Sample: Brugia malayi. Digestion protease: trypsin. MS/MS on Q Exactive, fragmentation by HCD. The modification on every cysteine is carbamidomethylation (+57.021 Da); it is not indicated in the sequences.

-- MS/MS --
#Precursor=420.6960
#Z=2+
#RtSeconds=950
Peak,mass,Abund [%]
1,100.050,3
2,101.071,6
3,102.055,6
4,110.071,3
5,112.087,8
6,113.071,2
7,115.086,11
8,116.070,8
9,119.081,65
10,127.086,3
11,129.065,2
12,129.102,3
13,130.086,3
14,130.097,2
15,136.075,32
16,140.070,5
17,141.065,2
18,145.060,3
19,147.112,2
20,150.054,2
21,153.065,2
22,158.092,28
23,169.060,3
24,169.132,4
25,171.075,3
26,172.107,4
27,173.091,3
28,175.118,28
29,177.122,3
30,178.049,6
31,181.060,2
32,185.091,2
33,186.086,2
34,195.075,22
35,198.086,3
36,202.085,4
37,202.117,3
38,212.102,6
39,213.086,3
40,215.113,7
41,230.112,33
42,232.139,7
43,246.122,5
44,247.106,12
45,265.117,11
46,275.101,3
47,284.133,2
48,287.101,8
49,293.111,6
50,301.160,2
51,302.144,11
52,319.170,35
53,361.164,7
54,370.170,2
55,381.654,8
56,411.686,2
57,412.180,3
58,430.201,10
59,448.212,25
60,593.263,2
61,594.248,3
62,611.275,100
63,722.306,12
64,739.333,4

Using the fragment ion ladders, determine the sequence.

A precursor at m/z 420.6960 with charge 2+ means a neutral mass of 839.377 Da.

For the y series, read from the C-terminus and start from water plus a proton (19.018):
y1 175.118: +156.100 = R
y2 232.139: +57.021 = G
y3 319.170: +87.031 = S
y4 448.212: +129.042 = E
y5 611.275: +163.063 = Y
y6 739.333: +128.058 = Q
Mass difference, last y ion to MH+: 101.05 = T

matched_peptide = TQYESGR; calculated_mass = 839.377 Da.

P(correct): 99%
Ions assigned:
mz,ion
175.118,y1
232.139,y2
319.170,y3
448.212,y4
611.275,y5
739.333,y6
370.170,y6(2+)
230.112,b2
158.092,y1-17
215.113,y2-17
301.160,y3-18
302.144,y3-17
430.201,y4-18
593.263,y5-18
594.248,y5-17
722.306,y6-17
361.164,y6-18(2+)
212.102,b2-18
213.086,b2-17
202.117,a2
411.686,precursor-18(2+)
412.180,precursor-17(2+)
145.060,SG internal
265.117,YE-28 internal
275.101,YE-18 internal
293.111,YE internal
101.071,immonium Q
102.055,immonium E
112.087,immonium R-17
136.075,immonium Y